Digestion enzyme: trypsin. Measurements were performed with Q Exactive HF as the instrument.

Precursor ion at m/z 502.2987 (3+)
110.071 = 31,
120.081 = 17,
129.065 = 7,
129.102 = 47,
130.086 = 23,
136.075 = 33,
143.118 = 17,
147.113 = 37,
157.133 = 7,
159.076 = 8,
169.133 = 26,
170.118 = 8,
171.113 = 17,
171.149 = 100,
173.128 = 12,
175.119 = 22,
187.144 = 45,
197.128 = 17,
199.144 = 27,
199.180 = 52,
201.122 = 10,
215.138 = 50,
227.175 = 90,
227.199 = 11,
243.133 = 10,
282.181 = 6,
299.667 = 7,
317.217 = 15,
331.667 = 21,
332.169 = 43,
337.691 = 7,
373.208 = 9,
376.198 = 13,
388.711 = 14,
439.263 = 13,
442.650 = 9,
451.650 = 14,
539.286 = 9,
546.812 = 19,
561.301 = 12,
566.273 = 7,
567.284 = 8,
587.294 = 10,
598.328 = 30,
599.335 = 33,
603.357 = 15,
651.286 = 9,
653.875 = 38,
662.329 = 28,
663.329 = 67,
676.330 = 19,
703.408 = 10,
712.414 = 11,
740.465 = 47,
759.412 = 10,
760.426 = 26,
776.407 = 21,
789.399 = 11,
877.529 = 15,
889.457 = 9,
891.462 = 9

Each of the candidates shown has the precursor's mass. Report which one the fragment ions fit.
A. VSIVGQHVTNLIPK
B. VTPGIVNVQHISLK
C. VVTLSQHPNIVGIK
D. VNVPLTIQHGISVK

Choice C (VVTLSQHPNIVGIK). For the b and y ions, the match counts are 3 for A, 3 for B, 10 for C and 2 for D.

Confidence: confident
Annotated peaks:
ion	m/z
y1	147.113
y3	317.217
y7	740.465
y8	877.529
y8++	439.263
y10++	546.812
y11++	603.357
y12++	653.875
y13++	703.408
b2	199.144
y1-H2O	129.102
y1-NH3	130.086
b3-H2O	282.181
a2	171.149
immonium H	110.071